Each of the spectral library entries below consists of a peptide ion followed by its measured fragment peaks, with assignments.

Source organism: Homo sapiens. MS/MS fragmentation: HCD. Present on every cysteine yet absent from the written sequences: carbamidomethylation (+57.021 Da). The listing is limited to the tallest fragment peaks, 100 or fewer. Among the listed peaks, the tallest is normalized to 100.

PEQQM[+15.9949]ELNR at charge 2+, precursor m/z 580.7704
129.066:7
146.092:2
158.092:2 [y1-NH3]
175.119:29 [y1]
195.076:2
199.107:100 [a2]
212.103:6
213.087:2
222.087:3
223.070:2
227.102:94 [b2]
239.113:6
240.098:19
244.128:3
255.107:2
257.123:7 [int QQ]
272.135:14 [y2-NH3]
277.086:3 [int M[+15.9949]E]
284.008:3
289.132:3
289.161:39 [y2]
323.134:3
327.164:2 [a3]
337.151:2 [b3-H2O]
351.127:2
354.670:2
355.160:37 [b3]
368.155:6
372.190:3
385.221:3 [y3-NH3]
387.133:4
394.689:3 [y6-H2O++]
402.245:41 [y3]
409.692:3
418.203:3
418.704:3
426.719:21
436.222:2
450.206:3
451.201:5
458.718:20 [y7-H2O++]
465.211:2 [b4-H2O]
466.197:2 [b4-NH3]
470.736:2
474.717:2
483.224:13 [b4]
491.242:3
498.171:2
505.750:7
513.277:8 [y4-H2O]
514.732:3
516.188:2
522.247:2
530.760:10
531.287:42 [y4]
539.768:4
540.258:14
548.772:46 [parent-CH4SO++]
562.760:6
563.756:3
566.254:3 [b5-CH4SO]
572.256:12 [parent-NH3++]
572.761:13 [parent-NH3++ iso1]
588.620:2
597.300:5
614.235:2
614.326:51 [y5-CH4SO]
618.662:2
630.253:2 [b5]
678.324:30 [y5]
695.289:2
724.375:12
725.358:19
742.383:52 [y6-CH4SO]
743.262:3
759.296:3 [b6]
772.323:2
788.373:2 [y6-H2O]
789.361:9 [y6-NH3]
806.381:24 [y6]
835.406:8
836.388:3
852.426:13
853.416:42
855.408:3
870.440:74 [y7-CH4SO]
899.405:2
900.412:3
916.432:8 [y7-H2O]
917.414:17 [y7-NH3]
934.442:38 [y7]
964.443:7
981.474:10
982.471:10
983.461:2
999.481:31 [y8-CH4SO]
1028.447:5
1046.467:7
1063.479:15 [y8]
1074.453:3
Confidence in the match: 99%

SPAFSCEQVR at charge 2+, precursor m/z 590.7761
110.071:49
112.087:5 [imm(R-NH3)]
115.087:5
120.081:92 [imm(F)]
126.091:6
128.107:5
129.066:7
129.102:21
130.086:5
133.043:10 [imm(C(cam))]
136.076:17
141.102:22 [int PA-CO]
143.118:10
145.061:5
147.112:9
155.118:30
157.097:60 [a2]
158.091:12 [y1-NH3]
159.091:4
169.097:29 [int PA]
171.113:11
173.128:51
175.119:67 [y1]
181.109:5
183.112:10
185.092:68 [b2]
187.071:4
191.118:11 [int AF-CO]
200.103:9
201.123:10
209.104:13
215.139:6
219.113:4 [int AF]
225.098:15
226.119:5
226.155:7
228.134:4 [a3]
229.118:15
235.106:5 [int FS]
238.118:18 [b3-H2O]
242.150:5
245.124:9
248.069:5 [int SC]
254.150:46
256.129:55 [b3]
258.144:9
272.069:5 [int CE-H2O]
274.187:8 [y2]
278.124:6
290.080:5 [int CE]
296.134:6
307.113:7
316.165:4 [int PAF]
320.133:4
337.160:7 [y5-H2O++]
344.191:5
345.197:7
361.218:11
362.222:18
375.205:10 [a4]
376.162:8
382.209:7
393.188:12
400.129:4 [int CEQ-H2O]
402.245:20 [y3]
403.196:5 [b4]
407.167:5
408.197:5
418.138:4 [int CEQ]
453.247:5
477.217:4
495.229:6
506.273:12
513.279:5 [y4-H2O]
531.289:19 [y4]
547.258:14 [y9++]
562.312:8
572.322:10
573.308:10
617.305:5
634.332:13
650.297:7
677.335:6
691.318:37 [y5]
760.338:5 [y6-H2O]
761.330:5 [y6-NH3]
778.350:100 [y6]
785.363:6
794.360:30
845.422:8
905.391:7
907.402:8 [y7-H2O]
923.401:34
925.418:77 [y7]
978.437:4 [y8-H2O]
996.455:59 [y8]
1075.498:13 [y9-H2O]
1093.507:23 [y9]
1162.536:6
1180.533:7 [parent]
Confidence in the match: 99%